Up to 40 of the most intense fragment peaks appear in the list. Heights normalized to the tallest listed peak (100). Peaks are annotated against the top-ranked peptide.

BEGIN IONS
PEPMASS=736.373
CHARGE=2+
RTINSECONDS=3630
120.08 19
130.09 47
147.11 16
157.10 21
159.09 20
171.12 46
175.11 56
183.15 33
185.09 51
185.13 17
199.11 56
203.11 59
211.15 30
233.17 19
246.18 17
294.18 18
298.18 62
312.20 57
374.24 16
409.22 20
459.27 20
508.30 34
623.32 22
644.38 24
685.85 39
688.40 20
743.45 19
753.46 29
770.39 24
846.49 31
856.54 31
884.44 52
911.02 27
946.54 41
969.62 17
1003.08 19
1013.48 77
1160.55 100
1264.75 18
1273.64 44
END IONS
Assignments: 120.08 -> imm. F, 171.12 -> a2, 183.15 -> int. PL-CO, 199.11 -> b2, 211.15 -> int. PL, 294.18 -> b3-H2O, 312.20 -> b3, 409.22 -> y3, 459.27 -> b4, 508.30 -> y4, 623.32 -> y5, 685.85 -> y11^2, 770.39 -> y6, 884.44 -> y7, 1013.48 -> y8, 1160.55 -> y9, 1273.64 -> y10
Ranking:
#1 TPLFENFDVFSR	very strong
PTMs: none; Molecular formula: C69H98N16O20; Share of listed intensity explained: 50%; Cleavages seen: 9 of 11; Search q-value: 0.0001; Order taken from the database: F10-R12
Apparently also in the isolation window: TTLAEWLQTGHILVNGVQVK/3 at m/z 736.42, with 147.11 -> y1, 203.11 -> b2, 246.18 -> y2, 374.24 -> y3, 644.38 -> y6, 743.45 -> y7, 856.54 -> y8, 969.62 -> y9, 1264.75 -> y12

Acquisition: Sample conditions: material: bacterial cells; medium: meat simulation medium; time: exponential growth phase. The proteins underwent trypsin digestion. Fragmentation: HCD; instrument: Q Exactive HF-X.